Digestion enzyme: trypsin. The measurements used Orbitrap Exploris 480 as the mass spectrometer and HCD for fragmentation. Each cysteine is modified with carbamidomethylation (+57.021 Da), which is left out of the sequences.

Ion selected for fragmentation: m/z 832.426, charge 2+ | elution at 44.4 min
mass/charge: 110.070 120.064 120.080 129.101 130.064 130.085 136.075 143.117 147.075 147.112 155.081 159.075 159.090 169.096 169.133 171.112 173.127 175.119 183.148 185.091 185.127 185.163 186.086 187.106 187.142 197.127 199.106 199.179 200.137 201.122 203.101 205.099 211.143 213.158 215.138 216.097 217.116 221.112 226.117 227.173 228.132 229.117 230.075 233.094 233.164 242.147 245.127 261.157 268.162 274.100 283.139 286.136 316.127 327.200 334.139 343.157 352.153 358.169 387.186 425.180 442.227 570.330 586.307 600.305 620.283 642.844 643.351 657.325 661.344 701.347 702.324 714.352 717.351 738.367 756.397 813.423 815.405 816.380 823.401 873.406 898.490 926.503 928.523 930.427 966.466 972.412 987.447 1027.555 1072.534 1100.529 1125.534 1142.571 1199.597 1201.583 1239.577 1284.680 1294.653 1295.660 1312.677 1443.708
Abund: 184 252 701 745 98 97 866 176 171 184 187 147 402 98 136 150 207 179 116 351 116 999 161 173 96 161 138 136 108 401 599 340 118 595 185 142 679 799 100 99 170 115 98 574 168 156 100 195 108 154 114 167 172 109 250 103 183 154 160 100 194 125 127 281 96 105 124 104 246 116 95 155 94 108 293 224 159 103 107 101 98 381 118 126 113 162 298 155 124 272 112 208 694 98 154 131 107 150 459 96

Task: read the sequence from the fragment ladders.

The precursor appears at m/z 832.426 with charge 2+; its neutral mass is 1662.837 Da.

Beginning at water plus a proton (19.018), read the y ions from the C-terminus:
y1 120.064: +101.046 = T
y2 221.112: +101.048 = T
y3 352.153: +131.041 = M
The last y ion falls 1311.69 short of MH+, which corresponds to an unassigned stretch

The b-ion series, read from the N-terminus, with a start of 1.007 (one proton):
b2 213.158: +212.151 = a gap, perhaps L/I + V
b3 327.200: +114.042 = N
b4 442.227: +115.027 = D
b5 570.330: +128.103 = K
b6 756.397: +186.067 = W
b7 813.423: +57.026 = G
b8 926.503: +113.080 = L/I
b9 1027.555: +101.052 = T
b10 1142.571: +115.016 = D
b11 1199.597: +57.026 = G
b12 1312.677: +113.080 = L/I
b13 1443.708: +131.031 = M
Taking water and the last b ion from MH+ leaves 202.13 = an unassigned stretch

Together the steps give [212.151]NDKWGLTDGLMTT, with each open stretch written as its mass. L stands for leucine or isoleucine, which have the same mass.

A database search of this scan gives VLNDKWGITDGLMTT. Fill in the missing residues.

212.151 Da is VL, whose residues add up to 212.152.
Calculated mass 1662.829 Da; observed 1662.837 Da.

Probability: 99%
Labelled peaks: 120.064 (y1), 159.090 (Imm-W), 185.163 (a2), 203.101 (y2-H2O), 213.158 (b2), 221.112 (y2), 274.100 (internal TDG), 286.136 (internal DGL), 327.200 (b3), 334.139 (y3-H2O), 343.157 (internal LND), 352.153 (y3), 358.169 (internal NDK), 387.186 (internal GITD), 442.227 (b4), 570.330 (b5), 600.305 (b11^2), 756.397 (b6), 813.423 (b7), 823.401 (p-H2O^2), 926.503 (b8), 1027.555 (b9), 1125.534 (b10-NH3), 1142.571 (b10), 1199.597 (b11), 1284.680 (a12), 1294.653 (b12-H2O), 1295.660 (b12-NH3), 1312.677 (b12), 1443.708 (b13)